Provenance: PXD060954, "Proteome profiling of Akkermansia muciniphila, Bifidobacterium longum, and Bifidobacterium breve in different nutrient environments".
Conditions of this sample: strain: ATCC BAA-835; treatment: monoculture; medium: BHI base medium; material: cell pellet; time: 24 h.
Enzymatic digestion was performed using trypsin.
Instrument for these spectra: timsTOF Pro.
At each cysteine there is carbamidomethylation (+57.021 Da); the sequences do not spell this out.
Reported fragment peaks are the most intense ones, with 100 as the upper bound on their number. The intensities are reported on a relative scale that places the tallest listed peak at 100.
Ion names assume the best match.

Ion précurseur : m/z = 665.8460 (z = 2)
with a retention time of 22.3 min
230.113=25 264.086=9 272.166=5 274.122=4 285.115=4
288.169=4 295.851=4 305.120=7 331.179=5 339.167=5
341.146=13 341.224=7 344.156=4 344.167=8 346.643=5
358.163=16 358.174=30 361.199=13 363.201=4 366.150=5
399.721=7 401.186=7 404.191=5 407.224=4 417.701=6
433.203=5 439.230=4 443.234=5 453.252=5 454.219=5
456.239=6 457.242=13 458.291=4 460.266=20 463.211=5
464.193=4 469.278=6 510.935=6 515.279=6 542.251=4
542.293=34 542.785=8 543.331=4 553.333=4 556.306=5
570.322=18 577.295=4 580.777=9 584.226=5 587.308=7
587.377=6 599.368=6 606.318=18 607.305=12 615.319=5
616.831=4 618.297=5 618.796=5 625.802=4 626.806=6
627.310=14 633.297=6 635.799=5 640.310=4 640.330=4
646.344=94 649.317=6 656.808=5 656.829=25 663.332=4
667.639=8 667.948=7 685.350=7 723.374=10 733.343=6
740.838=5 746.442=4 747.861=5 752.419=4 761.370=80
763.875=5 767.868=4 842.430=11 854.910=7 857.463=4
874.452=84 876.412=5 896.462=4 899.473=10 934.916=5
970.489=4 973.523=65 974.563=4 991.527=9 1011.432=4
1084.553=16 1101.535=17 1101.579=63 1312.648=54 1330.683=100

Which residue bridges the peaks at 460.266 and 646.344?
Gap of 186.078 observed, consistent with residue mass 186.079 for tryptophan (W).

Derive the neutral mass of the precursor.
Subtract 1.00728 from the m/z and multiply the result by 2: 1329.677 Da.

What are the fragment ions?
361.20 y2 +WR
460.27 y3 +V
646.34 y4 +W
761.37 y5 +D
874.45 y6 +L
973.52 y7 +V
1101.58 y8 +Q
615.32 y9 2+ +Q
230.11 b2 +TQ
358.17 b3 +Q
457.24 b4 +V
570.32 b5 +L
685.35 b6 +D
970.49 b8 +WV
344.17 y2-NH3
443.23 y3-NH3
1084.55 y8-NH3
542.29 y8-H2O 2+
542.79 y8-NH3 2+
606.32 y9-H2O 2+
341.15 b3-NH3
439.23 b4-H2O
1330.68 precursor
469.28 QQVL internal

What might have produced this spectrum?
TQQVLDWVWR [firm]

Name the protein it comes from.
Probable dual-specificity RNA methyltransferase RlmN (rlmN, B2UNF2), residues 29 to 38.

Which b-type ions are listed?
b2, b3, b4, b5, b6 and b8.

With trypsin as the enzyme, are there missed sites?
There are none.

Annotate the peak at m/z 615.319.
At m/z 615.319 the ion is y9 2+, which denotes the last 9 residues (QQVLDWVWR), charge 2+.